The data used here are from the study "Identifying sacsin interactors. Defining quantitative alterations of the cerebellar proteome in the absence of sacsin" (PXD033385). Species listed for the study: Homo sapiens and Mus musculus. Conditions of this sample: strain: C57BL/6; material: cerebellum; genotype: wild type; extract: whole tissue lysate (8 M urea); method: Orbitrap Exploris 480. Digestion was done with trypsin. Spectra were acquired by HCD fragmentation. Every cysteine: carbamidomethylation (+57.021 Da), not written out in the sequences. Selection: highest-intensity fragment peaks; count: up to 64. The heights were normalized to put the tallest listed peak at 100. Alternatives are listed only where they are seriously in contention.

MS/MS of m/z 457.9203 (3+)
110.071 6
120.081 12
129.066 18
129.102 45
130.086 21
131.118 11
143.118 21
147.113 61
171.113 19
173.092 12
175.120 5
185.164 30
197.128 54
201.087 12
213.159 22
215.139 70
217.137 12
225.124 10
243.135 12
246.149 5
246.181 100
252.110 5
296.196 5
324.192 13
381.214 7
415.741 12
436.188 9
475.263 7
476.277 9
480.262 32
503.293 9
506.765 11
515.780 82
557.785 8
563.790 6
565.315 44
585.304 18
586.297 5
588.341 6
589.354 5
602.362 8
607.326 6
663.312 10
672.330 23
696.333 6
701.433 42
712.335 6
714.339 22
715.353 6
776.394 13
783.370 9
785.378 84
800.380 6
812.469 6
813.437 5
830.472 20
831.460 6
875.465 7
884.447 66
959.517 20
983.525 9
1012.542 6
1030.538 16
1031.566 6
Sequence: EIVAEAERLDVK [0.98]
Mods: none | Elemental formula: C59H102N16O21 | Calculated monoisotopic mass: 1370.7405 Da | Error: -1.1 ppm | Matched intensity: 54% | Backbone bonds with an ion: 6 of 11 | Residues the ladder does not order: E1-I2, A6-D10
Peak labels:
- 129.10: y1-18
- 130.09: y1-17
- 143.12: internal VA-28
- 147.11: y1
- 171.11: internal VA
- 173.09: internal AE-28
- 185.16: internal IV-28
- 201.09: internal AE
- 213.16: internal IV
- 215.14: a2
- 225.12: b2-18
- 243.14: b2
- 246.18: y2
- 324.19: b3-18
- 415.74: y7(2+)
- 480.26: y8(2+)
- 515.78: y9(2+)
- 563.79: b10(2+)
- 565.32: y10(2+)
- 812.47: y7-18
- 830.47: y7
- 959.52: y8
- 1012.54: y9-18